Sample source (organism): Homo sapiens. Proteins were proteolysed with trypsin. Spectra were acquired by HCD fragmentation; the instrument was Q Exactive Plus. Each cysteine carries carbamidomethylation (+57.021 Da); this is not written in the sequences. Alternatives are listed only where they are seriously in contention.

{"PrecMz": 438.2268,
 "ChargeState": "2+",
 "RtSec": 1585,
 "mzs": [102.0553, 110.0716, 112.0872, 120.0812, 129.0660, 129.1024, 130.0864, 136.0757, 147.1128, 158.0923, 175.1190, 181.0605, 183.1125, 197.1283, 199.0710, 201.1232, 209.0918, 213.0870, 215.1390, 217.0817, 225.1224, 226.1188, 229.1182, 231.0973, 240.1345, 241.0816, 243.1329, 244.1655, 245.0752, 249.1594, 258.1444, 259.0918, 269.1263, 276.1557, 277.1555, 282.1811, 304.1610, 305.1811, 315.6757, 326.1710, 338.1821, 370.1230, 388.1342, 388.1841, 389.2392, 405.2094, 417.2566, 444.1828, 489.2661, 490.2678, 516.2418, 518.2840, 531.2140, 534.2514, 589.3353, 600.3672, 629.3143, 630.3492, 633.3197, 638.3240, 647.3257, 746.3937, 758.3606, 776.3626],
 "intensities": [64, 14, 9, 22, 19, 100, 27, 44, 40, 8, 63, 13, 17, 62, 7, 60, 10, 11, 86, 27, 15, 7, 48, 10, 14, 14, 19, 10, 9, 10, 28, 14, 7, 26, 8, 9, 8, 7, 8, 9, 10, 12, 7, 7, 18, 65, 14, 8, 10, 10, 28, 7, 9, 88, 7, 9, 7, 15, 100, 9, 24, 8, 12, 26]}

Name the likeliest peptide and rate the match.
- ELVETER 0.95

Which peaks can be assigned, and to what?
a1	102.06
immonium R-NH3	112.09
y1-NH3	158.09
y1	175.12
a2	215.14
b2-H2O	225.12
b2	243.13
y2	304.16
y3-NH3	388.18
y3	405.21
y4-H2O	516.24
y4	534.25
y5	633.32